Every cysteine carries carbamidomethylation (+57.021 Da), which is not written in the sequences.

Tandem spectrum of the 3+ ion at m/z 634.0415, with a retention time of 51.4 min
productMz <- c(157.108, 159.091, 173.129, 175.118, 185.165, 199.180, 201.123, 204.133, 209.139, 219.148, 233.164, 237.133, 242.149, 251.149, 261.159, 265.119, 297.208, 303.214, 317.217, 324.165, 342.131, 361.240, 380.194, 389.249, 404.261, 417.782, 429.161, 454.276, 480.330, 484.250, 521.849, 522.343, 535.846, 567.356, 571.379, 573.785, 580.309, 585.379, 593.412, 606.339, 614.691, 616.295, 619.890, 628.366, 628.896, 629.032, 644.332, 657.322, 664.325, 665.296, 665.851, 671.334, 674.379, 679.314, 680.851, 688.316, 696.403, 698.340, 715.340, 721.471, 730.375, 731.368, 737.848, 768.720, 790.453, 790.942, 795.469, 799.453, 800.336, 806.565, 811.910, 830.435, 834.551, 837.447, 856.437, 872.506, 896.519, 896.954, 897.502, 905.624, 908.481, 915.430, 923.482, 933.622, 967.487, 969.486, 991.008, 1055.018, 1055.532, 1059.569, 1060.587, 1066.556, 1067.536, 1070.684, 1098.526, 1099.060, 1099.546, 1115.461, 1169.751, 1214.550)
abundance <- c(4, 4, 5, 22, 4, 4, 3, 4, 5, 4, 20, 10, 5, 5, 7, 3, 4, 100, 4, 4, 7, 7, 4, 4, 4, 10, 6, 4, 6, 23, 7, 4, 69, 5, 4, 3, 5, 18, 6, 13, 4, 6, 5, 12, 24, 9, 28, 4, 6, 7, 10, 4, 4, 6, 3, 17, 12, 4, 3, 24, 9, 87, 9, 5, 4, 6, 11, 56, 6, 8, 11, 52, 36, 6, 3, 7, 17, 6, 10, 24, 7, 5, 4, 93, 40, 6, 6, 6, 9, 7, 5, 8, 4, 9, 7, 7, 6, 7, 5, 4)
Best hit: RPLILQLVHVSPEDKR
Confidence: secure
PTMs: none
Chemical formula: C85H146N26O23
Monoisotopic mass: 1899.1054 Da
Precursor error: -1.4 ppm
Share of listed intensity explained: 67%
Bonds covered: 11 of 15
Protein match: Dynamin-1-like protein (Dnm1l, Q8K1M6)
Location: 61-76
Species: Mus musculus
Assigned peaks: 175.118 = y_1; 303.214 = y_2; 644.332 = y_5; 731.368 = y_6; 830.435 = y_7; 967.487 = y_8; 484.250 = y_8++; 1066.556 = y_9; 872.506 = y_15++; 480.330 = b_4; 593.412 = b_5; 297.208 = b_5++; 721.471 = b_6; 361.240 = b_6++; 834.551 = b_7; 417.782 = b_7++; 933.622 = b_8; 1070.684 = b_9; 535.846 = b_9++; 1169.751 = b_10; 585.379 = b_10++; 628.896 = b_11++; 799.453 = b_14++; 157.108 = y_1-H2O; 237.133 = b_2-NH3; 619.890 = b_11-H2O++; 790.453 = b_14-H2O++; 790.942 = b_14-NH3++; 806.565 = a_7; 905.624 = a_8; 628.366 = precursor-NH3+++; 242.149 = int(LQ); 324.165 = int(HVS); 342.131 = int(PED); 429.161 = int(SPED)

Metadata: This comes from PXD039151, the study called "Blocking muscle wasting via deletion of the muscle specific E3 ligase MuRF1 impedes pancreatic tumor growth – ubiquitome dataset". The sample material stems from Mus musculus. Recorded for this sample: material: tibialis anterior muscle (pooled); extract: diGly (K-ε-GG) ubiquitin remnant peptide enrichment. Protease for the digest: trypsin. Fragmentation by HCD; spectra measured on Orbitrap Fusion Lumos.